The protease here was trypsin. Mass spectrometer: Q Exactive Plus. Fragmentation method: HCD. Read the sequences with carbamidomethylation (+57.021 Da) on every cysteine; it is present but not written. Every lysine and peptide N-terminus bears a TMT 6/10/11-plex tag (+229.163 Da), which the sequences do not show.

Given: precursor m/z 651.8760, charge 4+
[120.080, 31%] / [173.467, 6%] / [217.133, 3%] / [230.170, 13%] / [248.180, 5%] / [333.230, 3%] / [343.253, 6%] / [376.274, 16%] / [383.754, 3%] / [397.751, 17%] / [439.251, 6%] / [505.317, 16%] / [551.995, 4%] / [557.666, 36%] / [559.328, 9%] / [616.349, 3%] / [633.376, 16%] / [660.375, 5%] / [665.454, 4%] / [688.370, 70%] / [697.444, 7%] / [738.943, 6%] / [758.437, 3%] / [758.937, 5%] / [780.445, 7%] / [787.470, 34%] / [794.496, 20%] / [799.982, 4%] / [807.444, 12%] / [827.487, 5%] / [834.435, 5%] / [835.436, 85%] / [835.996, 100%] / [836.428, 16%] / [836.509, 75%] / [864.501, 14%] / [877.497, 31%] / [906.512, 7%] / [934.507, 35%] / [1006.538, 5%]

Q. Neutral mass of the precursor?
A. Computed: 2603.475 Da. Method: (m/z − 1.00728) × 4.

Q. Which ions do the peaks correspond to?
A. {"376.274": "y(1) +K", "505.317": "y(2) +E", "633.376": "y(3) +Q", "780.445": "y(4) +F", "877.497": "y(5) +P", "439.251": "y(5)++", "1006.538": "y(6) +E", "738.943": "y(8)++ +KI", "787.470": "y(9)++ +P", "835.996": "y(10)++ +P", "557.666": "y(10)+++", "343.253": "b(1) +I", "559.328": "b(3) +SE", "688.370": "b(4) +E", "835.436": "b(5) +F", "934.507": "b(6) +V", "799.982": "b(10)++", "864.501": "b(11)++ +E", "616.349": "y(3)-NH3", "827.487": "y(10)-NH3++", "660.375": "a(4)", "807.444": "a(5)", "906.512": "a(6)", "665.454": "int PPKI", "697.444": "int PKIE", "794.496": "int PPKIE", "120.080": "Imm-F", "230.170": "cleaved tag"}

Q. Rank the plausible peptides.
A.
- ISEEFVPPKIEPFQEK (near certain)

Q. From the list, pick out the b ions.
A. b1, b3, b4, b5, b6, b10 and b11.

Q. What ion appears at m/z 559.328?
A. The peak at m/z 559.328 is b(3): the first 3 residues (ISE), charge 1+.

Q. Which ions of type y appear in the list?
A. y1, y2, y3, y4, y5, y6, y8, y9 and y10.